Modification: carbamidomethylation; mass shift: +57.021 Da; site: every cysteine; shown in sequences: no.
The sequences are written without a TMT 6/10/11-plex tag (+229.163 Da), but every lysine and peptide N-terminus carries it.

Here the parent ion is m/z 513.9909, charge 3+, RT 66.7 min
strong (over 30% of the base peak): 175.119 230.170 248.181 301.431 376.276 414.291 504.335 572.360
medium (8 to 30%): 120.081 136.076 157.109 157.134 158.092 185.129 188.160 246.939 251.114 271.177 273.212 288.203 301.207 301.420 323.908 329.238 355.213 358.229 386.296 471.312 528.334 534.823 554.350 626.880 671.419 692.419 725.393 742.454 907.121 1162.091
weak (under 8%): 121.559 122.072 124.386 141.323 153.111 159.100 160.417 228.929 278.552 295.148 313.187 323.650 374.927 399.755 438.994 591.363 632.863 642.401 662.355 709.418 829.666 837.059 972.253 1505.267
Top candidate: AIVERAAQLAIR
Posterior probability: 0.99
Modified residues: only the fixed ones | Formula: C65[13C]4H123N20[15N]O18 | Mass error: +3.2 ppm | Explained intensity: 40%
Identified fragments:
157.109,y1-H2O
158.092,y1-NH3
175.119,y1
230.170,cleaved tag
271.177,y2-NH3
273.212,a1
288.203,y2
301.207,b1
313.187,AQL internal
386.296,a2
399.755,b5++
414.291,b2
534.823,b8++
591.363,b9++
626.880,b10++
642.401,b4
671.419,y6
742.454,y7

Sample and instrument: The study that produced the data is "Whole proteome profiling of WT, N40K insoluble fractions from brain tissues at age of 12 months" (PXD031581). This one is from Mus musculus. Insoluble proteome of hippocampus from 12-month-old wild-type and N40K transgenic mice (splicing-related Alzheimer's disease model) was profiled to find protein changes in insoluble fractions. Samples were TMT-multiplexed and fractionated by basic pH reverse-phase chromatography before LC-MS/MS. Sample details: run type: fraction series; material: hippocampus; time: 12 months of age; extract: RIPA-insoluble fraction (8 M urea, 2% SDS); tmt mix: wild type and N40K transgenic; fraction: 29. The proteins had been digested by trypsin. Spectra were recorded on Q Exactive HF using HCD fragmentation.